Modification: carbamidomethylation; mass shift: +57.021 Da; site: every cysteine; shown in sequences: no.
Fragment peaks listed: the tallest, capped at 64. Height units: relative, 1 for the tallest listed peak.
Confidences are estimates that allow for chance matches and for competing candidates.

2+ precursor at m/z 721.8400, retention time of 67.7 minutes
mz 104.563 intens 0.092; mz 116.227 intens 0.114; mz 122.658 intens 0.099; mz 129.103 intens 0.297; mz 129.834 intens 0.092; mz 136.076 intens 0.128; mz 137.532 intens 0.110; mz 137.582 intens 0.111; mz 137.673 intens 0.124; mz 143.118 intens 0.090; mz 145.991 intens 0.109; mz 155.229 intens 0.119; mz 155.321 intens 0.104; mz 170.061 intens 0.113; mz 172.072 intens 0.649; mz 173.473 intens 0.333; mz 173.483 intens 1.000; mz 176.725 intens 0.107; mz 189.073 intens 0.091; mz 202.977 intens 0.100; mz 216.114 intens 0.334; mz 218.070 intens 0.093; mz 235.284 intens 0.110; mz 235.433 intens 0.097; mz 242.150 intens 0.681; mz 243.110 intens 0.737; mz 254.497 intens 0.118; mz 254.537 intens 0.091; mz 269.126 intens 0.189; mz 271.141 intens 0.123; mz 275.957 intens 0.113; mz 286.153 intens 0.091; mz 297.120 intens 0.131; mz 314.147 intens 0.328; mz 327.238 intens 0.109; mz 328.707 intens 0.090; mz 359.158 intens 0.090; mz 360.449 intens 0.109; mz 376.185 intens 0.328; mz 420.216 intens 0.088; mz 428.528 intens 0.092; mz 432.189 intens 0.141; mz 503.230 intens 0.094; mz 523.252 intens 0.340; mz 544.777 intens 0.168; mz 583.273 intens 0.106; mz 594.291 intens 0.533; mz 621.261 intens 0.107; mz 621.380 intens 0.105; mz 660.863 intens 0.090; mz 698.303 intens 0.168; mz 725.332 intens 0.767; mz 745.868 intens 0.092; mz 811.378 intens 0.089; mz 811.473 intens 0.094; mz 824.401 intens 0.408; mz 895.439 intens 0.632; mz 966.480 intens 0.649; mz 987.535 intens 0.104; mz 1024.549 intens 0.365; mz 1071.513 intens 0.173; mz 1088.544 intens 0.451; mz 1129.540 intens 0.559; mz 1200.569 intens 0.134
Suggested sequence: GNAAYAAVMAFNDK
Certainty: 0.99
Other candidates: n/a
Modifications: none
Monoisotopic mass: 1441.6660 Da
Intensity explained: 52%
Backbone bonds with an ion: 10 of 13
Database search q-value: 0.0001
Taxon: Nitratidesulfovibrio vulgaris
Precursor neutral mass: 1441.665 Da
Labelled peaks:
y6	725.332
b3	243.110
internal-AAV	242.150
b2	172.072
y9	966.480
y8	895.439
y10	1129.540
y5	594.291
y7	824.401
y4	523.252
b4	314.147
y3	376.185
y1-H2O	129.103
y11	1200.569
b4-NH3	297.120
imm. Y	136.076
a4	286.153
y3-NH3	359.158

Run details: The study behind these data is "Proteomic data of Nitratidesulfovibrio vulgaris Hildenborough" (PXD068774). The sample was obtained from Nitratidesulfovibrio vulgaris str. Hildenborough. Cell pellets freeze-thaw lysed, deoxycholate, DTT/IAA, in-solution trypsin digestion, BSA spike, C18 ziptip desalting; nanoLC C18 120-min gradient, Orbitrap Fusion positive mode, CID MS2 in ion trap, label-free. Recorded for this sample: strain: Hildenborough DSM 644; material: whole cell pellet; treatment: no sulfamethoxazole; dose: 0 µM; medium: hydrogen, acetate, sulfate; time: day 31, late stationary phase; extract: tryptic digest of crude extract. The digesting enzyme was trypsin. Precursors were fragmented using HCD; instrument: Orbitrap Fusion.